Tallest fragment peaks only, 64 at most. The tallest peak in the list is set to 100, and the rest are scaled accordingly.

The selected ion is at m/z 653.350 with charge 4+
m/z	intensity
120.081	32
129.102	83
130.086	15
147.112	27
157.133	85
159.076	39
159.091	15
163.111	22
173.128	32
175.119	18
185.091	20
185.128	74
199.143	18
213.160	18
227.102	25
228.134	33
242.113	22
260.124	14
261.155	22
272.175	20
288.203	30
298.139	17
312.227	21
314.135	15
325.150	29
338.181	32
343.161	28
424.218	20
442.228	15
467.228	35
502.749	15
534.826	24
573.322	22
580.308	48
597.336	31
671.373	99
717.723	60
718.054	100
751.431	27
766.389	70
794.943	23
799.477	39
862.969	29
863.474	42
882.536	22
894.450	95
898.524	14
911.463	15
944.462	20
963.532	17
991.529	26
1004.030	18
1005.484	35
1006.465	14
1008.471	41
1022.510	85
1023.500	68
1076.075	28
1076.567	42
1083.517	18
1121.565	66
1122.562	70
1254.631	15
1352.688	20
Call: TGTTVPESIHSFIGDGLVKPEALNK
Match confidence: strong, 90%
Competing matches: -
Formula: C116H188N30O38
Monoisotopic mass: 2609.3701 Da
Protein match: Serine/threonine-protein kinase mTOR (MTOR, P42345)
Residues: 2471-2495
Neutral mass: 2609.371 Da
Marked peaks:
718.054,y20^3 13C
671.373,y6
129.102,y1-H2O
1023.500,b10
717.723,y20^3
863.474,y16^2 13C
1076.567,y20^2 13C
799.477,y7
159.076,b2
1005.484,b10-H2O
120.081,Imm-F
862.969,y16^2
1076.075,y20^2
343.161,b4-H2O
147.112,y1
534.826,y10^2
242.113,b3-H2O
261.155,y2
1352.688,b13-H2O
298.139,int. PEA
442.228,b5-H2O
314.135,int. PES
130.086,y1-NH3
898.524,y8
260.124,b3
Likely interfering peptide: AIVQQWLEYR/2 at m/z 653.35, with y1 175.119, b2 185.128, y2 338.181, y3 467.228, y4 580.308, y5 766.389, y6 894.450, y7 1022.510, y8 1121.565

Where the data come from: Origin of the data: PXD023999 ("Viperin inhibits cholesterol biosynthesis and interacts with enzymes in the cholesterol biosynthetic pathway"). Species: Homo sapiens. Sample details: strain: HEK293T; material: cells; genotype: 3x-FLAG-viperin overexpression; treatment: anti-FLAG pull-down; extract: anti-FLAG immunoprecipitation. Proteins were digested with trypsin. Acquisition: HCD on Orbitrap Fusion.